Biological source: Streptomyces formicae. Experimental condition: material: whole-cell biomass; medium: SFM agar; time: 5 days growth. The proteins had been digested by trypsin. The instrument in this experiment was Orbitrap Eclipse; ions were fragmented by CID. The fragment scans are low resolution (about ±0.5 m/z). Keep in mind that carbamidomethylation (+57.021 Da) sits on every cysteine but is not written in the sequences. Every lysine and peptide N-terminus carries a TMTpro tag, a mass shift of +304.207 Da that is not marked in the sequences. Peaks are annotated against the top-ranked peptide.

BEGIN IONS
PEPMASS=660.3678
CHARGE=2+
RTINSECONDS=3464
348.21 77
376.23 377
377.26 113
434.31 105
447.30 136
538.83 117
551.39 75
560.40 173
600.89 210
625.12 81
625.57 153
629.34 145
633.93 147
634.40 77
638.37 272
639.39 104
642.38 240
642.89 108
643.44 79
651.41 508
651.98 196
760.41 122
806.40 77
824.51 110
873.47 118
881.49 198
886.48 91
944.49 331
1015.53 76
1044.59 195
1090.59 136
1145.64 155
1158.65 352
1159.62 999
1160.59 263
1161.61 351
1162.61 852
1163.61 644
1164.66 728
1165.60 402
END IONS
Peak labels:
* 651.41 = precursor-H2O++
* 376.23 = b1+
* 944.49 = y8+
* 642.38 = y5-NH3+
* 881.49 = b6+
* 1044.59 = b7+
* 560.40 = b3+
* 1145.64 = b8+
* 447.30 = b2+
* 760.41 = y6+
* 873.47 = y7+
* 377.26 = b1+ M+1
* 824.51 = b5+
* 806.40 = b5-H2O+
* 348.21 = a1+
Leading candidate: AALTYGYTR - secure
Calculated monoisotopic mass: 1318.7206 Da; Precursor mass error: +0.3 ppm; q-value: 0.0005; Protein match: Putative esterase (KY5_2483, A0A291Q6Z8); Location: 350-358; Measured neutral mass: 1318.721 Da